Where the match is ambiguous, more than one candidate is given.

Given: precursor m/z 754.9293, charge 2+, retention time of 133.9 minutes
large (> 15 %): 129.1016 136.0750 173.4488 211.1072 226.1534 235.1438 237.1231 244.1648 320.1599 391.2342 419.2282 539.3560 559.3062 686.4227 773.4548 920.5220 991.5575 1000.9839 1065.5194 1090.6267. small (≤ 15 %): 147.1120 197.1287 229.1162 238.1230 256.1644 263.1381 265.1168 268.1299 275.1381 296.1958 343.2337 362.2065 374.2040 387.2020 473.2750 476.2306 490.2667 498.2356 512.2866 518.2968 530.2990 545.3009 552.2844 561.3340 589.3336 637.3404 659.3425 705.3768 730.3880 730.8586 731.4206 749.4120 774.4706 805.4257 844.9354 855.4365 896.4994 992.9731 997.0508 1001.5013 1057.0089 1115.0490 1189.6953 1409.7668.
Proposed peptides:
1. GVYVVAFSFPVVPK	almost certain
Mods: none
Theoretical neutral mass: 1507.8439 Da
Measured neutral mass: 1507.844 Da
Fragment annotation: y1 = 147.1120 | y2 = 244.1648 | y3 = 343.2337 | y5 = 539.3560 | y6 = 686.4227 | y7 = 773.4548 | y8 = 920.5220 | y9 = 991.5575 | y10 = 1090.6267 | y11 = 1189.6953 | b3 = 320.1599 | b4 = 419.2282 | b5 = 518.2968 | b6 = 589.3336 | y2-H2O = 226.1534 | b8-H2O = 805.4257 | a2 = 129.1016 | a4 = 391.2342 | internal-PV = 197.1287 | internal-VY-CO = 235.1438 | internal-VY = 263.1381 | internal-PVV = 296.1958 | internal-VYV = 362.2065 | imm Y = 136.0750

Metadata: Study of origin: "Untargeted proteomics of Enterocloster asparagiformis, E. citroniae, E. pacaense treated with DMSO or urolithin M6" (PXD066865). Sample details: material: cell lysate; treatment: vehicle (DMSO); time: 4 h. Digestion enzyme: trypsin. Instrument used: Orbitrap Fusion.